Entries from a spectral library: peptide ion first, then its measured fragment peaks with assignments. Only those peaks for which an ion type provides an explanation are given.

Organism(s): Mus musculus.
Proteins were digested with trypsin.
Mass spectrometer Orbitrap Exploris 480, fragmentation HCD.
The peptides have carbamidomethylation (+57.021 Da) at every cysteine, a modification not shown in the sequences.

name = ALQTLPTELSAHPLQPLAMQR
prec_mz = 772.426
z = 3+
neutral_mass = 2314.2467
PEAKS
peak 110.071 / 47 [Imm-H]
peak 157.134 / 14 [a2]
peak 185.128 / 8 [b2]
peak 212.103 / 8 [internal QT-H2O]
peak 230.113 / 7 [internal QT]
peak 235.118 / 4 [internal HP]
peak 242.151 / 5 [internal LQ]
peak 313.187 / 8 [b3]
peak 396.225 / 19 [b4-H2O]
peak 397.215 / 4 [b4-NH3]
peak 414.235 / 11 [b4]
peak 509.309 / 8 [b5-H2O]
peak 527.315 / 5 [b5]
peak 674.856 / 4 [y12++]
peak 715.394 / 13 [y6]
peak 731.396 / 4 [y13++]
peak 731.901 / 4 [y13++ M+1]
peak 885.962 / 4 [y16-H2O++]
peak 894.977 / 100 [y16++]
peak 951.516 / 12 [y17++]
peak 1002.043 / 17 [y18++]
peak 1053.587 / 43 [y9]
peak 1190.646 / 11 [y10]
Confidence: 99%